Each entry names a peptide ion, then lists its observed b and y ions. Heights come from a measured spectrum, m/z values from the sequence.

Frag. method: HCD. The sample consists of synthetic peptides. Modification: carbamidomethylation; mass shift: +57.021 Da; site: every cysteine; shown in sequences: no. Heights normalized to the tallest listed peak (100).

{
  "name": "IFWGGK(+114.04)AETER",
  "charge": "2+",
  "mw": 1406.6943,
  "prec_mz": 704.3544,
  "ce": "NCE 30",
  "ms2": [[175.119,13,"y1"],[261.160,21,"b2"],[405.209,10,"y3"],[452.728,4,"y7^2"],[481.239,6,"y8^2"],[504.261,4,"b4"],[534.252,6,"y4"],[574.278,69,"y9^2"],[605.289,21,"y5"],[647.812,25,"y10^2"],[803.420,3,"b6"],[847.427,8,"y6"],[904.448,26,"y7"],[961.470,100,"y8"],[1003.500,4,"b8"],[1147.549,63,"y9"],[1294.617,7,"y10"]]
}

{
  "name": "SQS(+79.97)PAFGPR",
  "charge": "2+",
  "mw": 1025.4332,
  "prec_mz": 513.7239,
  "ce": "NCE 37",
  "ms2": [[175.119,13,"y1"],[216.098,24,"b2"],[272.172,8,"y2"],[322.679,10,"y6^2"],[329.193,31,"y3"],[383.096,3,"b3"],[476.262,54,"y4"],[547.299,31,"y5"],[644.352,100,"y6"],[811.350,2,"y7"]]
}

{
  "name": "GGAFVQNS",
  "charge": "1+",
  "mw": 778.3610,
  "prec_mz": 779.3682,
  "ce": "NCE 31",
  "ms2": [[220.093,16,"y2"],[333.156,91,"b4"],[348.151,99,"y3"],[432.224,100,"b5"],[447.220,34,"y4"],[560.283,48,"b6"],[674.326,17,"b7"]]
}

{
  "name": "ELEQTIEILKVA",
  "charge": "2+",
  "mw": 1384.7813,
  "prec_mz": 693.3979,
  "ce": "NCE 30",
  "ms2": [[189.123,44,"y2"],[243.134,58,"b2"],[317.218,100,"y3"],[372.177,18,"b3"],[430.302,36,"y4"],[500.235,5,"b4"],[543.386,22,"y5"],[601.283,23,"b5"],[672.429,48,"y6"],[714.367,18,"b6"],[785.513,20,"y7"],[843.409,18,"b7"],[886.561,37,"y8"],[956.494,15,"b8"],[1014.619,22,"y9"],[1069.578,12,"b9"],[1143.662,32,"y10"]]
}